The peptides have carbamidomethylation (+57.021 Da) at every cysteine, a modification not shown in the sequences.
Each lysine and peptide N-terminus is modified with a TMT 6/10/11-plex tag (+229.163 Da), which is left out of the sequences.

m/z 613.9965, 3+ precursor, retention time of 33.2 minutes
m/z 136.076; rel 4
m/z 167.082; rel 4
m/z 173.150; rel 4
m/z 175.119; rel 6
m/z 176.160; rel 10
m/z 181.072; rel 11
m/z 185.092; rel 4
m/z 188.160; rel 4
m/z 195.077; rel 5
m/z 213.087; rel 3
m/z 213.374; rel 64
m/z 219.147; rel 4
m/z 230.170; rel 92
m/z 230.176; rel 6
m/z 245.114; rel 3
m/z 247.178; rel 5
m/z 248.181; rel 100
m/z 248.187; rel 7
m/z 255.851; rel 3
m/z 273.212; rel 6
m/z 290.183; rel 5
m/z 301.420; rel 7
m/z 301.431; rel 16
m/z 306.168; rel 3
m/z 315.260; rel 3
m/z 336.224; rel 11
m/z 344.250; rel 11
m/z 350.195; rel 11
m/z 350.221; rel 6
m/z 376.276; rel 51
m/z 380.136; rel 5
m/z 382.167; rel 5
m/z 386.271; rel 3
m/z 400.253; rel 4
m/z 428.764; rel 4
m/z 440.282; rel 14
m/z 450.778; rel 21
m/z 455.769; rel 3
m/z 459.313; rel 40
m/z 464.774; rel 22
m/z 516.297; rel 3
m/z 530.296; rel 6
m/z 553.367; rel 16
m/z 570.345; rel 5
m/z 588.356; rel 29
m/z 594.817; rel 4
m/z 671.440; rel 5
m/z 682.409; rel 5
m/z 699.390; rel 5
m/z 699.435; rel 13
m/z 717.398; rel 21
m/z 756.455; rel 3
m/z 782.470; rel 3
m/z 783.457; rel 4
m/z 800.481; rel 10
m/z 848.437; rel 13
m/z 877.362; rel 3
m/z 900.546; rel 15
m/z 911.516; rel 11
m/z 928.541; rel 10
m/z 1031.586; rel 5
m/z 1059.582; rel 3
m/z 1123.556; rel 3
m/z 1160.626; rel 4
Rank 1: RALETQMEEM[Oxidation]K 99%
Modified residues: oxidation on M10 | Formula: C71[13C]8H136N18[15N]2O25S2 | Mass error: +2.2 ppm | Bond coverage: 7 of 10 | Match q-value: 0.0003 | Protein: Myosin-11 (Myh11, O08638) | Observed mass: 1838.968 Da | Order taken from the database: A2-E4, E9-M10
Ion assignments: 230.170 -> cleaved tag, 350.221 -> b4 2+, 376.276 -> y1, 386.271 -> b1, 440.282 -> b2-NH3, 455.769 -> b6-H2O 2+, 459.313 -> y2-CH4SO, 464.774 -> b6 2+, 530.296 -> b7 2+, 553.367 -> b3-NH3, 588.356 -> y3-CH4SO, 594.817 -> b8 2+, 671.440 -> a4, 682.409 -> b4-NH3, 699.435 -> b4, 717.398 -> y4-CH4SO, 782.470 -> b5-H2O, 783.457 -> b5-NH3, 800.481 -> b5, 848.437 -> y5-CH4SO, 900.546 -> a6, 911.516 -> b6-NH3, 928.541 -> b6, 1031.586 -> a7, 1059.582 -> b7

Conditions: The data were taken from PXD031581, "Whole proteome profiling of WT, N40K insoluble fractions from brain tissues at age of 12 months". Species: Mus musculus. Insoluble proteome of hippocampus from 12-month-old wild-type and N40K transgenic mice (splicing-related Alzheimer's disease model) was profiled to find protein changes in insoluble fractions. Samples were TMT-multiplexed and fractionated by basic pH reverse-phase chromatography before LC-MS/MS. Sample details: run type: fraction series; material: hippocampus; time: 12 months of age; extract: RIPA-insoluble fraction (8 M urea, 2% SDS); tmt mix: wild type and N40K transgenic; fraction: 34. Digestion of the proteins employed trypsin. Instrument and fragmentation method: Q Exactive HF, HCD.